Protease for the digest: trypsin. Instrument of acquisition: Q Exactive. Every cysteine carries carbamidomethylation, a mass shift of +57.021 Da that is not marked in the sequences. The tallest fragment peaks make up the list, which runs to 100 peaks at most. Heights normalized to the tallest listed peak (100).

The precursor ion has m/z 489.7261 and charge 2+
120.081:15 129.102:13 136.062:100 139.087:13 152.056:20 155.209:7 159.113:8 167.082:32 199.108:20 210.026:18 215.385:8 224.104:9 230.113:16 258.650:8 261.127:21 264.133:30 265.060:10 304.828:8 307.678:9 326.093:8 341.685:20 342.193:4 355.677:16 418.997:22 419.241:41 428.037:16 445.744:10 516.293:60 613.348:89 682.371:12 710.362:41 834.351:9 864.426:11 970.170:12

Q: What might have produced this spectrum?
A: TPS[Phospho]PPPFR (high)

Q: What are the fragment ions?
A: 120.081: immonium F, 199.108: b2, 258.650: y4^2, 341.685: y6-98^2, 419.241: y3, 516.293: y4, 613.348: y5, 682.371: y6-98

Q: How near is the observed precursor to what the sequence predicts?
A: Taking 489.7259 as the calculated m/z, the error equals +0.5 ppm.